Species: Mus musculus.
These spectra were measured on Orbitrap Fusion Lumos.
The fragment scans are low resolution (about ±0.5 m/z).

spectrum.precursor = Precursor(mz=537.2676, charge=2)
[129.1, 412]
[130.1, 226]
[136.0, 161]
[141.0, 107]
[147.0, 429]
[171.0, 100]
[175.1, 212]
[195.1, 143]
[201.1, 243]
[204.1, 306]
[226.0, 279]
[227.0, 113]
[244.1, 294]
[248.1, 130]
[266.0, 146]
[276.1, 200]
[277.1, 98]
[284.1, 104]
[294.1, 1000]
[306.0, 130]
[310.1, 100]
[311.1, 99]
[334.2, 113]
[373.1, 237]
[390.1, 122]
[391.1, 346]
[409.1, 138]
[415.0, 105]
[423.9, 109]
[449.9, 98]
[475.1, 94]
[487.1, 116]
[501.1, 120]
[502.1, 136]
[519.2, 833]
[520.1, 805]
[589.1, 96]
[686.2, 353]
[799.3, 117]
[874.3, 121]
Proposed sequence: MKKS(+79.97)KPM(+15.99)K, good
Bond coverage: 5 of 7
From protein: Ras GTPase-activating-like protein IQGAP1 (Iqgap1, Q9JKF1)
Protein's organism: Mus musculus
Neutral mass: 1072.521 Da
Residues whose order the peaks leave open: M1-K3
Assigned peaks: 294.1 y2, 519.2 y4, 147.0 y1, 129.1 y1-H2O, 686.2 y5, 391.1 y3, 373.1 y3-H2O, 276.1 y2-H2O